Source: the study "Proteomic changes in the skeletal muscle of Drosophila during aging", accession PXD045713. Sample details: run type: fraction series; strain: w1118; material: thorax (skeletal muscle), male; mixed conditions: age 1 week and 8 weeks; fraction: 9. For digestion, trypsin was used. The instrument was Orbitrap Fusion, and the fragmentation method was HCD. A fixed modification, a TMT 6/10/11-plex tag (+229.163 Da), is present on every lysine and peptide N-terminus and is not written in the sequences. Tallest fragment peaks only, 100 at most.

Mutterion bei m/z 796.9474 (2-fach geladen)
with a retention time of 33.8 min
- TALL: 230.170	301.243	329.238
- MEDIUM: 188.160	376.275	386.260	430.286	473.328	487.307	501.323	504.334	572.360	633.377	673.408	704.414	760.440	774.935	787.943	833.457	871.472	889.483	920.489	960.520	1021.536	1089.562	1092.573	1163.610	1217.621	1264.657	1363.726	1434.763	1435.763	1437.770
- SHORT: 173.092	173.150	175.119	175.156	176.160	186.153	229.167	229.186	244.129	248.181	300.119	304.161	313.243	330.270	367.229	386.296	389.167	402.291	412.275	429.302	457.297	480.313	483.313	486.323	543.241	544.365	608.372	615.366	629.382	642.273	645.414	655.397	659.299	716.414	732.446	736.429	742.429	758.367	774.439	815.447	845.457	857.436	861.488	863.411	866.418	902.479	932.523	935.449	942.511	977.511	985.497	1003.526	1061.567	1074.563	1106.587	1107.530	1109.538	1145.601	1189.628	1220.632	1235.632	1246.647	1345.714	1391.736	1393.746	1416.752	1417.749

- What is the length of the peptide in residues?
  Residue count: 11.

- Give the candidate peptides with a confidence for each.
  VTAATSEAEQK (confident)

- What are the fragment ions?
  173.09	int. TA
230.17	cleaved tag
244.13	int. TAA
301.24	a1
329.24	b1
376.28	y1
389.17	int. ATSE
402.29	a2
412.28	b2-H2O
430.29	b2
473.33	a3
483.31	b3-H2O
486.32	y2-H2O
487.31	y2-NH3
501.32	b3
504.33	y2
544.37	a4
572.36	b4
615.37	y3-H2O
633.38	y3
645.41	a5
655.40	b5-H2O
673.41	b5
704.41	y4
732.45	a6
742.43	b6-H2O
760.44	b6
787.94	parent-H2O²⁺
815.45	y5-H2O
833.46	y5
861.49	a7
871.47	b7-H2O
889.48	b7
902.48	y6-H2O
920.49	y6
932.52	a8
942.51	b8-H2O
960.52	b8
1003.53	y7-H2O
1021.54	y7
1061.57	a9
1074.56	y8-H2O
1089.56	b9
1092.57	y8
1145.60	y9-H2O
1163.61	y9
1189.63	a10
1217.62	b10
1246.65	y10-H2O
1264.66	y10

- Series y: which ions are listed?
  y1, y2, y3, y4, y5, y6, y7, y8, y9 and y10.